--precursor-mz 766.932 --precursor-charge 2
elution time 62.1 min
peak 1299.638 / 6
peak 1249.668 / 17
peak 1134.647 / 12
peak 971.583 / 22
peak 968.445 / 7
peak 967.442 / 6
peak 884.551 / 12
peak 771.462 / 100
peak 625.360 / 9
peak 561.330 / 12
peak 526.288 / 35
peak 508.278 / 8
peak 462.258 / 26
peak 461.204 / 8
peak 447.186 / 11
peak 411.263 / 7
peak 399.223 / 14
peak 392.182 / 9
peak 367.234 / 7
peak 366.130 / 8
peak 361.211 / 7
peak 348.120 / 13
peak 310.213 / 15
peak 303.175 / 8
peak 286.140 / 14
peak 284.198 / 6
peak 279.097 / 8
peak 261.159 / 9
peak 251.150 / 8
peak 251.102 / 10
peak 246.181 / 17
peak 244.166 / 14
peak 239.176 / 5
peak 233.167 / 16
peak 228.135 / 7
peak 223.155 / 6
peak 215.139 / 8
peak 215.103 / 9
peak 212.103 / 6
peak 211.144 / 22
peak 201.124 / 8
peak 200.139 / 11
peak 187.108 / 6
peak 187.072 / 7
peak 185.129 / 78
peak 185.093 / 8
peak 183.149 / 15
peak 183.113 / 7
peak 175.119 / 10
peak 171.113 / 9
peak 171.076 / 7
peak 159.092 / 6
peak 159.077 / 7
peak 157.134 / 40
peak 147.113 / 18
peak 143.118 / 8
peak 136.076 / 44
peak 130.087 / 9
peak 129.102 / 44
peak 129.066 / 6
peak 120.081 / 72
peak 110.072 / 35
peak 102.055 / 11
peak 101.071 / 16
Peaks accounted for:
m/z 147.113: y1
m/z 246.181: y2
m/z 361.211: y3
m/z 462.258: y4
m/z 561.330: y5
m/z 771.462: y7
m/z 884.551: y8
m/z 971.583: y9
m/z 1134.647: y10
m/z 1249.668: y11
m/z 185.129: b2
m/z 284.198: b3
m/z 399.223: b4
m/z 129.102: y1-H2O
m/z 130.087: y1-NH3
m/z 157.134: a2
m/z 143.118: int(AV-CO)
m/z 171.113: int(AV)
m/z 183.113: int(SI-H2O)
m/z 183.149: int(IP-CO)
m/z 187.108: int(VD-CO)
m/z 201.124: int(SI)
m/z 211.144: int(IP)
m/z 215.103: int(VD)
m/z 251.102: int(YS)
m/z 279.097: int(DY)
m/z 286.140: int(AVD)
m/z 310.213: int(PLV)
m/z 348.120: int(DYS-H2O)
m/z 366.130: int(DYS)
m/z 411.263: int(SIPL)
m/z 526.288: int(PLVTD)
m/z 625.360: int(PLVTDV)
m/z 136.076: imm(Y)
Candidates:
* LAVDYSIPLVTDVK - very high, 99%
Mods: none
Elemental formula: C71H117N15O22
Backbone bonds with an ion: 11 of 13
Neutral mass: 1531.849 Da
Order not shown by the fragments: L1-A2, P8-L9

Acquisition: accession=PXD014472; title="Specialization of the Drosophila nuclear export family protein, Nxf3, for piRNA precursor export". The sample under study is from Drosophila melanogaster. Ovaries from about 100 w1118 flies lysed in RIPA buffer, Nxf3 immunoprecipitated with an antibody on protein A/G magnetic beads, trypsin-digested on beads, analysed on a Q Exactive HF and searched with SequestHT in Proteome Discoverer 2.2. Experimental condition: strain: w1118; material: ovary; genotype: wild type (control); time: 3-5 days old; treatment: Nxf3 immunoprecipitation; extract: anti-Nxf3 immunoprecipitate, on-bead trypsin digest. For digestion, trypsin was used. Fragmentation was carried out by HCD, with Q Exactive HF as the instrument.